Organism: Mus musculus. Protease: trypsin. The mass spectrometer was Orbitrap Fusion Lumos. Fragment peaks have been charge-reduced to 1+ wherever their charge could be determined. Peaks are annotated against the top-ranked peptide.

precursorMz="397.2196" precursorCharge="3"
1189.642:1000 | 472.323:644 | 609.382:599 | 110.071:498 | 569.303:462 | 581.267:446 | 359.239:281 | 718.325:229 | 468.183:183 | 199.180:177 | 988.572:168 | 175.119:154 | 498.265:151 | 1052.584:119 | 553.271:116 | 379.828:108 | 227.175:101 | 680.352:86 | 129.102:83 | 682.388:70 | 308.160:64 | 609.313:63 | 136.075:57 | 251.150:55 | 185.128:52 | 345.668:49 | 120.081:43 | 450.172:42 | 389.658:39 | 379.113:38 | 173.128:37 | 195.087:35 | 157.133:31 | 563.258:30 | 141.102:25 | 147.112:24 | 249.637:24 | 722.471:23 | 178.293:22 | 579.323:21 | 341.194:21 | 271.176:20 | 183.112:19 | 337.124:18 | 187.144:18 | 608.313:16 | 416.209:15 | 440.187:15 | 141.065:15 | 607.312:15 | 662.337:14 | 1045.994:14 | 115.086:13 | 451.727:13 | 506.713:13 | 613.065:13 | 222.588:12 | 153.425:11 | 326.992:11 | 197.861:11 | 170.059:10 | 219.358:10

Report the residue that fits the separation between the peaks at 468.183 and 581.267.
Between the peaks lies a gap of 113.084, matching leucine or isoleucine (L/I), for which the residue mass is 113.084.

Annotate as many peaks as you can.
y1 +R (175.119) | y3 +AL (359.239) | y4 +L (472.323) | y5 +H (609.382) | y6 +L (722.471) | y10 (1052.584) | b2 +HG (195.087) | b5 +DSA (468.183) | b6 +L (581.267) | b7 +H (718.325) | b8^2 +L (416.209) | b9^2 +A (451.727) | y2-NH3 (271.176) | b5-H2O (450.172) | b6-H2O (563.258) | a5 (440.187) | a6 (553.271) | precursor (1189.642) | int AL-CO (157.133) | int AL (185.128) | int LH (251.150) | imm. H (110.071)

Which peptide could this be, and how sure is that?
HGDSALHLALR
Reliability: 99%